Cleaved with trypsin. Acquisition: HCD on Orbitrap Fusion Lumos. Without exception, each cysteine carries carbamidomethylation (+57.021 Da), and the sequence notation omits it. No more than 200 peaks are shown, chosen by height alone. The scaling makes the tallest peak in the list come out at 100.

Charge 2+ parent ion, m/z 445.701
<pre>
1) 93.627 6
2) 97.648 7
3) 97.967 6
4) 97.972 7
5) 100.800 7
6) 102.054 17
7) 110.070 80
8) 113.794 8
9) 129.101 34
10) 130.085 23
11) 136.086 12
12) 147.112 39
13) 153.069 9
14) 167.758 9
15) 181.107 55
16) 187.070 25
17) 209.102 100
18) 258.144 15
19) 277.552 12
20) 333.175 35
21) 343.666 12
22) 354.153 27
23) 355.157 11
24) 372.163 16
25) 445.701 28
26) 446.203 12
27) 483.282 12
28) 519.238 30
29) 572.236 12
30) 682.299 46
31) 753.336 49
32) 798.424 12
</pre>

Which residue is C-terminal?
Lysine, symbol K.

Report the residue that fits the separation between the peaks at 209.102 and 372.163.
The spacing of 163.061 matches tyrosine (Y), whose residue mass is 163.063.

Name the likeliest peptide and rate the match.
HAYGEGEK
Estimated confidence: 99%

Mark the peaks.
102.05: E immonium; 110.07: H immonium; 129.10: y1-H2O+; 130.09: y1-NH3+; 147.11: y1+; 181.11: a2+; 187.07: internal-GE; 209.10: b2+; 258.14: y2-H2O+; 333.18: y3+; 354.15: b3-H2O+; 355.16: b3-H2O+ 13C; 372.16: b3+; 445.70: precursor++; 446.20: precursor++ 13C; 519.24: y5+; 682.30: y6+; 753.34: y7+

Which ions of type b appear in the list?
b2 and b3.

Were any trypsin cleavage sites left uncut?
The peptide contains none.